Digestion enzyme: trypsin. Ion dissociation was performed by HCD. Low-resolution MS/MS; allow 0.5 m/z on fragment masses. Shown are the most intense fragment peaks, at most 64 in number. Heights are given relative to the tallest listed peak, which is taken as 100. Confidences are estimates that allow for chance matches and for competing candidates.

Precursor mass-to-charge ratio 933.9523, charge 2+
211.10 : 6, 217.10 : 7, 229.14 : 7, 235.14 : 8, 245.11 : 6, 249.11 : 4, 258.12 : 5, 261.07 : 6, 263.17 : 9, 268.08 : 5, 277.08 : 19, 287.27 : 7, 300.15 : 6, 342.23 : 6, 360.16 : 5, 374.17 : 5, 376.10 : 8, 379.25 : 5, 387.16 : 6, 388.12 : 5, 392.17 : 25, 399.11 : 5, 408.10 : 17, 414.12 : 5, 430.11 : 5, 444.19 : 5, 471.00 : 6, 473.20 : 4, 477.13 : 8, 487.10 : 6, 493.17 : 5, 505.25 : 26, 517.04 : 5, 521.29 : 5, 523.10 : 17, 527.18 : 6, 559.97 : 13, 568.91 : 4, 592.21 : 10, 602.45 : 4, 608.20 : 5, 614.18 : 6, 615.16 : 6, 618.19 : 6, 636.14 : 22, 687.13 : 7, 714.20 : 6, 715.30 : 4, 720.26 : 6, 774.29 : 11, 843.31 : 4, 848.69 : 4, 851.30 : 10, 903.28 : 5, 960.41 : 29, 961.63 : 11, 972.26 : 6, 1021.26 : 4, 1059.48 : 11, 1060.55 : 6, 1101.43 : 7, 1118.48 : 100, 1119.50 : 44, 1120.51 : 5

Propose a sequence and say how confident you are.
LDFEMIPGIMQSTQEK
Match confidence: very high, 99%

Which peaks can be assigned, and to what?
592.21 -> y_5, 720.26 -> y_6, 851.30 -> y_7, 1118.48 -> y_10, 559.97 -> y_10^2+, 229.14 -> b_2, 376.10 -> b_3, 636.14 -> b_5, 903.28 -> b_8, 258.12 -> y_2-H2O, 387.16 -> y_3-NH3, 1101.43 -> y_10-NH3, 211.10 -> b_2-H2O, 618.19 -> b_5-H2O, 477.13 -> a_4, 608.20 -> a_5, 505.25 -> y_4 or b_4, 1119.50 -> y_10 isotope

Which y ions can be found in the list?
y5, y6, y7 and y10.

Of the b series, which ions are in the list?
b2, b3, b5 and b8.

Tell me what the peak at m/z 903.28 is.
Ion: b_8. m/z: 903.28. Corresponds to the first 8 residues (LDFEMIPG), charge 1+.